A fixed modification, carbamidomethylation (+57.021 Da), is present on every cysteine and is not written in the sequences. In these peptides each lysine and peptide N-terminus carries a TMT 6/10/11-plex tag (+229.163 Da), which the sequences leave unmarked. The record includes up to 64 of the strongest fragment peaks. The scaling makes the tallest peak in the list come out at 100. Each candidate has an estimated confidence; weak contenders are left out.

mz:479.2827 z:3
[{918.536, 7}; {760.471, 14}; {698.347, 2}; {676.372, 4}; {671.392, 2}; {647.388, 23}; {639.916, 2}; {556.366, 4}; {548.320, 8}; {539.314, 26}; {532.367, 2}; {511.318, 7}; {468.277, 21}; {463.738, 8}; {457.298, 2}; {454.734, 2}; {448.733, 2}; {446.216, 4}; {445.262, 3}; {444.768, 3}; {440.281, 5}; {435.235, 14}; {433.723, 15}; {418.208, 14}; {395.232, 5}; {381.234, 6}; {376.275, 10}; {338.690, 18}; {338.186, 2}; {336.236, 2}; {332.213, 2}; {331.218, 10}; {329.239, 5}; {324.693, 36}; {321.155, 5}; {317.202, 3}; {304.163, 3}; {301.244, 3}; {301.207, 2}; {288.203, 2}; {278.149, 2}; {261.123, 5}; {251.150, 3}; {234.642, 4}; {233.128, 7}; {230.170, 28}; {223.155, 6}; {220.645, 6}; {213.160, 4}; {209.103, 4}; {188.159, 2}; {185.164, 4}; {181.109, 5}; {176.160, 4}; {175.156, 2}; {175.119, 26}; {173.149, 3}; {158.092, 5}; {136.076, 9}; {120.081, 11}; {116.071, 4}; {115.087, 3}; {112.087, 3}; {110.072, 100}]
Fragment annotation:
| m/z | ion |
|---|---|
| 175.119 | y1 +R |
| 338.186 | y2 +Y |
| 435.235 | y3 +P |
| 548.320 | y4 +I |
| 647.388 | y5 +V |
| 760.471 | y6 +I |
| 331.218 | b1 +T |
| 468.277 | b2 +H |
| 234.642 | b2^2+ |
| 539.314 | b3 +A |
| 676.372 | b4 +H |
| 338.690 | b4^2+ |
| 395.232 | b5^2+ +I |
| 444.768 | b6^2+ +V |
| 158.092 | y1-17 |
| 321.155 | y2-17 |
| 418.208 | y3-17 |
| 440.281 | a2 |
| 511.318 | a3 |
| 181.109 | internal HA-28 |
| 185.164 | internal IV-28 |
| 209.103 | internal HA |
| 213.160 | internal IV |
| 223.155 | internal HI-28 |
| 233.128 | internal PY-28 |
| 251.150 | internal HI |
| 261.123 | internal PY |
| 110.072 | imm(H) |
| 112.087 | imm(R-17) |
| 136.076 | imm(Y) |
| 230.170 | tag ion |
Call: THAHIVIPYR [0.99]
Formula: C64[13C]4H107N18[15N]O15 | Monoisotopic mass: 1434.8299 Da | Precursor error: -2.5 ppm | Intensity explained: 70% | Backbone bonds with an ion: 9 of 9 | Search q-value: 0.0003 | Measured neutral mass: 1434.826 Da

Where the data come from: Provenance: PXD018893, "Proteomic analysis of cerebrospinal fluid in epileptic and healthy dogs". Organism: Canis lupus familiaris. The digest was prepared with trypsin. Source instrument: Q Exactive Plus.